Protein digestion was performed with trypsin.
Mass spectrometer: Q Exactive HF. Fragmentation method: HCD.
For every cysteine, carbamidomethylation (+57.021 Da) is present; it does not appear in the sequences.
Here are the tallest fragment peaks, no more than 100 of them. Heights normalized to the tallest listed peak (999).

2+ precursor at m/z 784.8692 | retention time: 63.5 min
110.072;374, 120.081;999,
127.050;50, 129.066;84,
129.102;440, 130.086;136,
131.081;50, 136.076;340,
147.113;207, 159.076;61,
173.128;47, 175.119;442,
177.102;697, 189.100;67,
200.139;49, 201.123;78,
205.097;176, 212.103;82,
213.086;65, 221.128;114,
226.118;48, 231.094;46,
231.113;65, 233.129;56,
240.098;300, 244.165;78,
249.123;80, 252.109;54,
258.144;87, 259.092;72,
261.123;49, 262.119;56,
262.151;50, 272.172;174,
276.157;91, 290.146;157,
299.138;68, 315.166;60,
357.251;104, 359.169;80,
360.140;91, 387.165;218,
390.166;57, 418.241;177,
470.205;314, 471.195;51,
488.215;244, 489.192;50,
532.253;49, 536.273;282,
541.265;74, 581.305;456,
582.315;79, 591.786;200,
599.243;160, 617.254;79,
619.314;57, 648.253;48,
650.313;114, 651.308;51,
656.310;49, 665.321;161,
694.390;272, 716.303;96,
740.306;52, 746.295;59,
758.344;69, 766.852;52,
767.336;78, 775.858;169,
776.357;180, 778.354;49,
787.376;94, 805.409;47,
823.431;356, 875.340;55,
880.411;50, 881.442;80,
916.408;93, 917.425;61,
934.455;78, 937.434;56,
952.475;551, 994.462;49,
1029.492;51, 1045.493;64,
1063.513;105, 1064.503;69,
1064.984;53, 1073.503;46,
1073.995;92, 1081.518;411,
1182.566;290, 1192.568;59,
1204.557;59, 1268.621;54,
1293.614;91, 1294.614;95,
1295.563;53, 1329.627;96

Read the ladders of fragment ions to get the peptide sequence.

The neutral mass of the precursor (m/z 784.8692, 2+) is 1567.724 Da.

From the C-terminus, the y series, with water plus one proton (19.018) as its origin:
y1 175.119: +156.101 = R
y2 290.146: +115.027 = D
y3 418.241: +128.095 = K
y4 581.305: +163.064 = Y
y5 694.390: +113.085 = L/I
y6 823.431: +129.041 = E
y7 952.475: +129.044 = E
y8 1081.518: +129.043 = E
y9 1182.566: +101.048 = T
y10 1329.627: +147.061 = F
Taking the last y ion from MH+ leaves 239.10 = an unassigned stretch

Reading from the N-terminal end, the b series starts at a proton (1.007):
b? 240.098: +239.091 = an unassigned stretch
b? 387.165: +147.067 = F
b? 488.215: +101.050 = T
b? 617.254: +129.039 = E
b? 746.295: +129.041 = E
b? 875.340: +129.045 = E

Sequence with mass gaps: {239.091}FTEEELYKDR. L stands for leucine or isoleucine, which have the same mass.

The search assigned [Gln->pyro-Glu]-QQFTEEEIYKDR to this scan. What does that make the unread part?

- [Gln->pyro-Glu]-QQ: calculated 239.091, observed 239.091
Calculated mass 1567.715 Da; observed 1567.724 Da.

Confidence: 99%
Fragment matches:
120.081: F immonium
952.475: y7
581.305: y4
175.119: y1
1081.518: y8
823.431: y6
136.076: Y immonium
470.205: b4-H2O
240.098: b2
1182.566: y9
694.390: y5
488.215: b4
387.165: b3
591.786: y9 2+
776.357: precursor-NH3 2+
418.241: y3
775.858: precursor-H2O 2+
665.321: y10 2+
599.243: b5-H2O
290.146: y2
221.128: int(FT-CO)
1063.513: y8-H2O
1329.627: y10
360.140: int(TEE)
212.103: a2
359.169: a3
249.123: int(FT)
617.254: b5
934.455: y7-H2O
541.265: y8 2+
259.092: int(EE)
231.113: int(FT-H2O)
746.295: b6
875.340: b7
532.253: y8-H2O 2+
656.310: y10-H2O 2+